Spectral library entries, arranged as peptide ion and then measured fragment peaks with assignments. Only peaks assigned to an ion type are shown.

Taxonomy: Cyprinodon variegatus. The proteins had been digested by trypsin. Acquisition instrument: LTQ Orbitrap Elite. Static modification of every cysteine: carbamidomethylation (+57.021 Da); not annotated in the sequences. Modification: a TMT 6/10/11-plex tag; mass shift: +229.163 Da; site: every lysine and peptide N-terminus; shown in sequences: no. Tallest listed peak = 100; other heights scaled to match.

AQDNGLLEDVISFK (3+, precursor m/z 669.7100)
<peaks>
230.171  27.5% cleaved tag
376.276  21.3% y1
429.267  10.4% b2
523.345  37.1% y2
544.294  20.1% b3
610.376  100.0% y3
715.357  86.4% b5
723.459  33.1% y4
800.446  22.7% a6
828.441  65.9% b6
1185.592  33.2% b9
</peaks>
Match probability: 99%

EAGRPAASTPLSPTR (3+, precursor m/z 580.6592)
<peaks>
102.055  17.7% imm(E)
112.087  23.2% imm(R-NH3)
158.093  8.1% y1-NH3
175.119  43.6% y1
230.170  24.3% cleaved tag
258.156  15.0% y2-H2O
259.140  9.6% y2-NH3
298.176  6.4% internal PLS
356.193  24.5% y3-NH3
359.212  10.6% b1
373.220  7.3% y3
430.249  5.8% b2
443.225  6.3% y4-NH3
460.253  14.4% y4
485.269  6.1% b8++
487.271  7.2% b3
573.335  10.8% y5
584.323  4.4% b10++
626.344  41.2% b4-NH3
640.860  9.8% b11++
643.371  17.6% b4
684.377  8.2% b12++
723.397  24.7% b5-NH3
771.433  5.3% y7
858.466  14.7% y8
929.509  7.0% y9
1042.582  34.5% a9
1052.567  13.4% b9-H2O
1070.579  39.2% b9
1097.594  38.6% y11
1381.751  16.8% y14
1739.960  100.0% precursor
</peaks>
Match probability: 99%

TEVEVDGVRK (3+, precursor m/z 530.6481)
<peaks>
102.055  9.7% imm(E)
230.170  91.3% cleaved tag
303.223  4.1% a1
336.223  2.1% y4-NH3++
376.275  36.1% y1
432.265  4.3% a2
460.260  26.6% b2
515.349  16.9% y2-NH3
516.306  6.0% y7++
559.328  23.3% b3
607.831  3.9% b9++
614.421  2.1% y3-NH3
630.361  4.4% y9++
660.377  4.7% a4
671.442  8.4% y4-NH3
688.372  38.9% b4
688.466  100.0% y4
786.470  8.1% y5-NH3
803.492  4.3% y5
902.466  21.2% b6
902.553  12.5% y6
1014.570  5.3% y7-NH3
1031.604  3.4% y7
1130.673  6.3% y8
1589.923  56.5% precursor
</peaks>
Match probability: 99%